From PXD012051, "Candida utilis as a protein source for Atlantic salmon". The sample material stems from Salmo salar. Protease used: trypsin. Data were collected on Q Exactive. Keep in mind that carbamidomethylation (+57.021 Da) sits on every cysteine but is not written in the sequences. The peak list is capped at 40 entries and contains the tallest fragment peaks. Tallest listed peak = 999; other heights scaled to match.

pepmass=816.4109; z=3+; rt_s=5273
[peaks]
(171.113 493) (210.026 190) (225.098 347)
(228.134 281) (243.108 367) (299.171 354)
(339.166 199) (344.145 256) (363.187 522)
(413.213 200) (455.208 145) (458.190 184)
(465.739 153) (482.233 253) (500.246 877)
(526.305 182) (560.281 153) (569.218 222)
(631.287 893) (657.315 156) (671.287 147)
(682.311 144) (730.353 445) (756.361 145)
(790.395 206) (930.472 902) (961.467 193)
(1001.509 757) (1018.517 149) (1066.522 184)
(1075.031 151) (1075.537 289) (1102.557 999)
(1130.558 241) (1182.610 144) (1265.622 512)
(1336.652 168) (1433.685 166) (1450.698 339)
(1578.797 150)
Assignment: AVQNLDDIKNAYTALSVMHSEK (99%)
PTMs: none | Elemental formula: C105H171N29O36S | Intensity explained: 85% | Bonds covered: 15 of 21 | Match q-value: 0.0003 | Measured neutral mass: 2446.211 Da
Fragment matches:
y3	363.187
y4	500.246
y5	631.287
y6	730.353
y8	930.472
y8^2	465.739
y9	1001.509
y10	1102.557
y11	1265.622
y12	1336.652
y13	1450.698
y14	1578.797
y17^2	961.467
y19^2	1075.031
b2	171.113
b3	299.171
b4	413.213
b11	1182.610
y4-18	482.233
y13-17	1433.685
y19-17^2	1066.522
y20-17^2	1130.558
int HS	225.098
int VQ	228.134
int QN	243.108
int LDD	344.145
int SVMH	455.208
int NLDD	458.190
y19^2 13C	1075.537